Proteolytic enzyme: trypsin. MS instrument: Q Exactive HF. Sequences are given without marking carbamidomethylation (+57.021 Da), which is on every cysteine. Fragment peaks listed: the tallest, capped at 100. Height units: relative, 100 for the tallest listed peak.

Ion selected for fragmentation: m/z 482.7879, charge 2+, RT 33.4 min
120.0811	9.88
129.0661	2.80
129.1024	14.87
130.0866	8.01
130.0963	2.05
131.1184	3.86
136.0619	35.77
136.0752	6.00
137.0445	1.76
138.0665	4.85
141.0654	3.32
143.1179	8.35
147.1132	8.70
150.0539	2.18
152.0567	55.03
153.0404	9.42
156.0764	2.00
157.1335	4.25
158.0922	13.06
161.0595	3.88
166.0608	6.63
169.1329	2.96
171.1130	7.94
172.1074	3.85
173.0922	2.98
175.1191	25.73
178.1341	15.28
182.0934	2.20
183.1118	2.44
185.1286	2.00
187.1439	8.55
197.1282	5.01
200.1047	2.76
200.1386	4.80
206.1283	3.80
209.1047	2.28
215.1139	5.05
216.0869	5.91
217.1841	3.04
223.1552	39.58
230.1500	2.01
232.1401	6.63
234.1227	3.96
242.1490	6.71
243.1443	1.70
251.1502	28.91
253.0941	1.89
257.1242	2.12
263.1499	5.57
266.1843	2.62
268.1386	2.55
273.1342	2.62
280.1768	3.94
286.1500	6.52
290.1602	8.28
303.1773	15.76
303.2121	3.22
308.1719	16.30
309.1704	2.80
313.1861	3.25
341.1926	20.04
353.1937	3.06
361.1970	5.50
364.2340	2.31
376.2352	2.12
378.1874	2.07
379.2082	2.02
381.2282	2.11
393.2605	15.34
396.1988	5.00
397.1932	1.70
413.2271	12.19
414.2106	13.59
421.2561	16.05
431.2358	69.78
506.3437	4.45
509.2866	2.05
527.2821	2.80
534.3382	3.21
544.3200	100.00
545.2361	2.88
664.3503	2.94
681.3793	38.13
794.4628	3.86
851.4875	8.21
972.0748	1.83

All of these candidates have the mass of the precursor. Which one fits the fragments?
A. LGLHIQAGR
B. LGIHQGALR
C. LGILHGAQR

Choice A (LGLHIQAGR). Per candidate, the matched b and y ions number 12 for A, 8 for B and 9 for C.

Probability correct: 99%
Matched peaks: 175.1191 is y1 | 232.1401 is y2 | 303.1773 is y3 | 431.2358 is y4 | 544.3200 is y5 | 681.3793 is y6 | 341.1926 is y6++ | 794.4628 is y7 | 851.4875 is y8 | 171.1130 is b2 | 421.2561 is b4 | 534.3382 is b5 | 158.0922 is y1-NH3 | 215.1139 is y2-NH3 | 286.1500 is y3-NH3 | 413.2271 is y4-H2O | 414.2106 is y4-NH3 | 664.3503 is y6-NH3 | 266.1843 is b3-H2O | 143.1179 is a2 | 393.2605 is a4 | 506.3437 is a5 | 129.0661 is int. AG | 172.1074 is int. QA-CO | 200.1047 is int. QA | 223.1552 is int. LH-CO | 242.1490 is int. IQ | 251.1502 is int. LH | 257.1242 is int. QAG | 308.1719 is int. GLH | 313.1861 is int. IQA | 364.2340 is int. LHI | 379.2082 is int. HIQ